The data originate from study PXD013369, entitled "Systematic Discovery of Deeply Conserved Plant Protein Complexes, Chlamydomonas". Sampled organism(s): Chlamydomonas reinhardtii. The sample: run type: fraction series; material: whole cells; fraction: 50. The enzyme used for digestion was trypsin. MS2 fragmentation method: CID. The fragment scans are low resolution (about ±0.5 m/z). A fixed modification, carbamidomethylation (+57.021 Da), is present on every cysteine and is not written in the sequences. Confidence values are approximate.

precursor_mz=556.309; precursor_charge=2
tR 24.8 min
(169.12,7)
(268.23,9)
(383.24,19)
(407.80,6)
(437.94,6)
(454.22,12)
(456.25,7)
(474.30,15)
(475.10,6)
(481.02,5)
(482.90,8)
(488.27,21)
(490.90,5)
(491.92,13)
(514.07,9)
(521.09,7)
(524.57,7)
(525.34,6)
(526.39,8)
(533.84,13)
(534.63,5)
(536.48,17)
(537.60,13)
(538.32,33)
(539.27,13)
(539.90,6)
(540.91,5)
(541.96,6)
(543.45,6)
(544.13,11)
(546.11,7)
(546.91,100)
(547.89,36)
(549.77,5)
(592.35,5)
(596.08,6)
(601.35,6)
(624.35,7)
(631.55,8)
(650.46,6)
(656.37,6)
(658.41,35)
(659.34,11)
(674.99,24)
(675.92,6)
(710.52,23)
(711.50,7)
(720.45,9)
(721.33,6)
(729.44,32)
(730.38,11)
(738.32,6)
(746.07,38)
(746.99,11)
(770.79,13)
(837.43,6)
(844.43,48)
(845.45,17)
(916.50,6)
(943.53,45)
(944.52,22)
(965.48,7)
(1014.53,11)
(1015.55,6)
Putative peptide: PAVDAGINVQK
Match probability: 99%
Chemical formula: C48H82N14O16
Calculated monoisotopic mass: 1110.6033 Da
Matched intensity: 50%
Bonds covered: 10 of 10
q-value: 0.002
Precursor neutral mass: 1110.603 Da
Order not shown by the fragments: none
Peak identities: 169.12 is b2; 268.23 is b3; 383.24 is b4; 454.22 is b5; 488.27 is y4; 546.91 is precursor-H2O++; 601.35 is y5; 624.35 is b7; 658.41 is y6; 659.34 is y6 13C; 720.45 is b8-H2O; 729.44 is y7; 730.38 is y7 13C; 738.32 is b8; 837.43 is b9; 844.43 is y8; 845.45 is y8 13C; 943.53 is y9; 944.52 is y9 13C; 965.48 is b10; 1014.53 is y10; 1015.55 is y10 13C